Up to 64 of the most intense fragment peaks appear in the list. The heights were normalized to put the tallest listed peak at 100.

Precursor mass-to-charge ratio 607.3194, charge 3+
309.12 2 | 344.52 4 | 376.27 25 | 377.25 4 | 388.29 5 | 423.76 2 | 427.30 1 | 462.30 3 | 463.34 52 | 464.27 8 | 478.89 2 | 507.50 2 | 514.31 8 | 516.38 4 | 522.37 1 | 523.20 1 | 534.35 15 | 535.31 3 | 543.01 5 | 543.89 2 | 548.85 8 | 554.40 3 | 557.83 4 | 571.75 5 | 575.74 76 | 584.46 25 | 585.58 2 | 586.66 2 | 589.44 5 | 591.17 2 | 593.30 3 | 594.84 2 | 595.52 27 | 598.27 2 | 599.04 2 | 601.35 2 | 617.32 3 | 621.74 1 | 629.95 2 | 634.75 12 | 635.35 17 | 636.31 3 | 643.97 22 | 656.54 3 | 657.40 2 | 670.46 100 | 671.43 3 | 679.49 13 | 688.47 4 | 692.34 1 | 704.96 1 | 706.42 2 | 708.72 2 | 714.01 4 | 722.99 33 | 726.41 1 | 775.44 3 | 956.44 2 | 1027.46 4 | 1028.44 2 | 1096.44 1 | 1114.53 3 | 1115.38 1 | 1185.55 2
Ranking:
- (tmt)-NPLGDDDASATASK(tmt)	0.99
Formula: C70[13C]8H128N18[15N]2O29
Calculated mass: 1818.9365 Da
Error: -0.1 ppm
Share of listed intensity explained: 69%
Bond coverage: 9 of 13
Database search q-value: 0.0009
Source protein: Rhodopsin (Rho, P15409)
Taxon: Mus musculus
Precursor neutral mass: 1818.936 Da
Assigned peaks: 376.27 is y1 | 463.34 is y2 | 534.35 is y3 | 635.35 is y4 | 554.40 is b3 | 726.41 is b5 | 956.44 is b7 | 478.89 is b7^2 | 1027.46 is b8 | 514.31 is b8^2 | 1114.53 is b9 | 557.83 is b9^2 | 1185.55 is b10 | 643.97 is b11^2 | 679.49 is b12^2 | 722.99 is b13^2 | 516.38 is y3-H2O | 617.32 is y4-H2O | 688.47 is y5-H2O | 775.44 is y6-H2O | 423.76 is y7-H2O^2 | 548.85 is b9-H2O^2 | 584.46 is b10-H2O^2 | 634.75 is b11-H2O^2 | 670.46 is b12-H2O^2 | 714.01 is b13-H2O^2 | 377.25 is y1 13C | 464.27 is y2 13C | 535.31 is y3 13C | 636.31 is y4 13C | 1028.44 is b8 13C | 1115.38 is b9 13C

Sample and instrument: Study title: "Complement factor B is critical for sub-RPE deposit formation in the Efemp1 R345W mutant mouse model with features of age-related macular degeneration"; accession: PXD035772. The analysed material came from Mus musculus. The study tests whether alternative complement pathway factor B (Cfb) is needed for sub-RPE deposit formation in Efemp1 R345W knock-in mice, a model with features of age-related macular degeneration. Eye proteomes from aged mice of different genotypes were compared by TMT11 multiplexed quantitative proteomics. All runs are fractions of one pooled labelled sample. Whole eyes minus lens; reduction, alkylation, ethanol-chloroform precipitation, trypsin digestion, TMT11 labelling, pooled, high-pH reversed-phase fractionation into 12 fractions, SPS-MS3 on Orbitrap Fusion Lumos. Proteins were subjected to digestion with trypsin. Fragmentation by CID; spectra measured on Orbitrap Fusion Lumos. Low-resolution MS/MS; allow 0.5 m/z on fragment masses.